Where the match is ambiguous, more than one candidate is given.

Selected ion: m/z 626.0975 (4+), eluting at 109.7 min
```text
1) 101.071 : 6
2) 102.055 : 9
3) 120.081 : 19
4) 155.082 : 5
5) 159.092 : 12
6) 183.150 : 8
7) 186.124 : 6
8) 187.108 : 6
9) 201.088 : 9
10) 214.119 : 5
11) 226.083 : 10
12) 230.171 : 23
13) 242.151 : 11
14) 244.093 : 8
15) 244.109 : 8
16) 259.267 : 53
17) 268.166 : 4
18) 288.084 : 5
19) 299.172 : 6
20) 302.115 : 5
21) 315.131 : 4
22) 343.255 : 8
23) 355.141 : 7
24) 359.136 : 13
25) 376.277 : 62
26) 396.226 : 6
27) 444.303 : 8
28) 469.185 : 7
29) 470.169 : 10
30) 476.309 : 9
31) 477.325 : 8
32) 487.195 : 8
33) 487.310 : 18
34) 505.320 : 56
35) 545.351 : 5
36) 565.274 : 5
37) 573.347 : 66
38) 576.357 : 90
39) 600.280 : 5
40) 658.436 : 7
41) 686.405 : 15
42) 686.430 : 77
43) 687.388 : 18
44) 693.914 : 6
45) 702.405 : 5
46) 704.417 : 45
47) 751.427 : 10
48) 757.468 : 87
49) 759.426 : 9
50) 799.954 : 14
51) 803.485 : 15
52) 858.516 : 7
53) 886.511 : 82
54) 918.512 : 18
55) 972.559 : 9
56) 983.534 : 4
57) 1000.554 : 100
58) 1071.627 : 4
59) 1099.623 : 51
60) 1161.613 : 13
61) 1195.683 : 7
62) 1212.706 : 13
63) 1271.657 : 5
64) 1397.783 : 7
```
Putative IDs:
- [+229.1629]-LTELAENVLQGWDVQAEK[+229.1629] (confidence 99%)
Mods: a TMT 6/10/11-plex tag on the N-terminus and a TMT 6/10/11-plex tag on K18
Share of listed intensity explained: 84%
Backbone bonds with an ion: 17 of 17
Order not fixed by the main ion series: none
Annotation: Q immonium 101.071; E immonium 102.055; W immonium 159.092; internal-NV-CO 186.124; internal-AE 201.088; internal-NV 214.119; internal-EN-H2O 226.083; cleaved tag 230.171; internal-LQ 242.151; internal-EN 244.093; internal-GW 244.109; internal-LQG 299.172; internal-WD 302.115; internal-AEN 315.131; b1 343.255; internal-GWD 359.136; y1 376.277; b2 444.303; internal-QGWD 487.195; y2-H2O 487.310; y2 505.320; a3 545.351; b3 573.347; y3 576.357; a4 658.436; y4-H2O 686.405; b4 686.430; y4-NH3 687.388; y4 704.417; b5 757.468; y5 803.485; a6 858.516; b6 886.511; y6 918.512; a7 972.559; b7-NH3 983.534; b7 1000.554; a8 1071.627; b8 1099.623; y8 1161.613; b9-NH3 1195.683; b9 1212.706; y9-H2O 1271.657; b11 1397.783

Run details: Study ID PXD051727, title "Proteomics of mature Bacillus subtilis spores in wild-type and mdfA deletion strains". This one is from Bacillus subtilis PY79. Conditions of this sample: strain: PY79; material: mature spores; extract: high pH reversed-phase peptide fraction; fraction: 4. enzyme=trypsin. Instrument | Orbitrap Fusion.